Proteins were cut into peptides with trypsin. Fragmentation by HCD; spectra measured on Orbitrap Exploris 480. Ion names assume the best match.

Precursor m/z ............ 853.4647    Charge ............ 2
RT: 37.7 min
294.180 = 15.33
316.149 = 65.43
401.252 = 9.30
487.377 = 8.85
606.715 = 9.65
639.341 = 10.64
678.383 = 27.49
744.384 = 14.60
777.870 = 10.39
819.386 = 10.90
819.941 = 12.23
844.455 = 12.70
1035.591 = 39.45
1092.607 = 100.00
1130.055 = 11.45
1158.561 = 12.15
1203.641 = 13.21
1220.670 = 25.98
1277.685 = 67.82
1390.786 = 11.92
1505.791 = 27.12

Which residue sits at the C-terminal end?
K, that is, lysine.

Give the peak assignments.
294.180: y2 | 678.383: y6 | 1035.591: y9 | 1092.607: y10 | 1220.670: y11 | 1277.685: y12 | 639.341: y12^2 | 1390.786: y13 | 1505.791: y14 | 316.149: b3 | 1203.641: y11-NH3 | 744.384: y14-H2O^2 | 844.455: p-H2O^2

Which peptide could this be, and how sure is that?
TVDLGQGPLFAEALFK (near certain, 99%)

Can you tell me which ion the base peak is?
Peak m/z 1092.607 -> y10: the last 10 residues (GPLFAEALFK), charge 1+.

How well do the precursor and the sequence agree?
The theoretical value, m/z 853.4616, yields a relative error of +3.6 ppm.

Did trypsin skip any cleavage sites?
Zero.